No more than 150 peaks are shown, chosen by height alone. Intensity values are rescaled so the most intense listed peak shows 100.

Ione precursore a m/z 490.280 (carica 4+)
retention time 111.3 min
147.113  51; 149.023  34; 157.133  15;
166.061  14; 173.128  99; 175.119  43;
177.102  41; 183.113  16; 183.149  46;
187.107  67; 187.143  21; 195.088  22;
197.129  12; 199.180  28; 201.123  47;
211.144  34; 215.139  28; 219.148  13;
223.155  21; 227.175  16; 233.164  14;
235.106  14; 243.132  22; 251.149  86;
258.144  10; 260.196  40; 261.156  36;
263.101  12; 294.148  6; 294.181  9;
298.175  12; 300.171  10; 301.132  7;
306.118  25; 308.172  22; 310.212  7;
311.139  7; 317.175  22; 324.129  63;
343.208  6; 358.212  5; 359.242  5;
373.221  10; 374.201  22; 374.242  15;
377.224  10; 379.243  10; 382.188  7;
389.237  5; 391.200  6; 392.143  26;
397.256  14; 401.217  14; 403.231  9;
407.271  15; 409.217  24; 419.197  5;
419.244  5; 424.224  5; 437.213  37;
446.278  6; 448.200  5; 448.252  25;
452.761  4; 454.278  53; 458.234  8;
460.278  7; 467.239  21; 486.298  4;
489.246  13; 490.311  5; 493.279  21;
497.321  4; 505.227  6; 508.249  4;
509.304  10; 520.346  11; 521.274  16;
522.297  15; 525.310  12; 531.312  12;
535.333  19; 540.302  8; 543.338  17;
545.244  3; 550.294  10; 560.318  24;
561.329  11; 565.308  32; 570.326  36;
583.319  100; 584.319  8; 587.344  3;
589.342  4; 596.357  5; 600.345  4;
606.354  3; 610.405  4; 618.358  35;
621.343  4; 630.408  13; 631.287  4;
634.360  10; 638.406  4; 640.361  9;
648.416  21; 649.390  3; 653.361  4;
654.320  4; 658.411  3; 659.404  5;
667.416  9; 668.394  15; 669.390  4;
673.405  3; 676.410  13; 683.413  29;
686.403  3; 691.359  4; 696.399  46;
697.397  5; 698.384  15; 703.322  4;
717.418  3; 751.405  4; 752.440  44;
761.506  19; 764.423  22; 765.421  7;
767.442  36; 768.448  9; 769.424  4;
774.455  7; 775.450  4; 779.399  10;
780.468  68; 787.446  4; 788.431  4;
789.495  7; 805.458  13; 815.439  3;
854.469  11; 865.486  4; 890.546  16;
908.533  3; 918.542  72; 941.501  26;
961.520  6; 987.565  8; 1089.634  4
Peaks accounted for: 147.113 = y1 +K, 260.196 = y2 +L, 397.256 = y3 +H, 454.278 = y4 +G, 583.319 = y5 +E, 696.399 = y6 +I, 767.442 = y7 +A, 854.469 = y8 +S, 941.501 = y9 +S, 698.384 = y13++, 251.149 = b2 +LH, 379.243 = b3 +K, 676.410 = b6 +PSL, 789.495 = b7 +L, 918.542 = b8 +E, 509.304 = b9++ +V, 565.308 = y5-H2O, 658.411 = b6-H2O, 587.344 = b11-H2O++, 223.155 = a2, 648.416 = a6, 890.546 = a8, 298.175 = internal-PSL, 306.118 = internal-EGH-H2O, 308.172 = internal-GHL, 324.129 = internal-EGH, 437.213 = internal-IEGH, 540.302 = internal-PSLLE, 584.319 = y5 isotope, 697.397 = y6 isotope, 768.448 = y7 isotope
Candidates:
  LHKPSLLEVSSAIEGHLK, 0.99
Molecular formula: C88H148N24O26
Bonds covered: 15 of 17
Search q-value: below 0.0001
Precursor neutral mass: 1957.091 Da
Order taken from the database: L1-H2, P4-S5

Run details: The sample analysed here came from Schistosoma mansoni. Experimental condition: material: male head; time: adult, 45 days after mouse infection; sex: male. Digest: trypsin.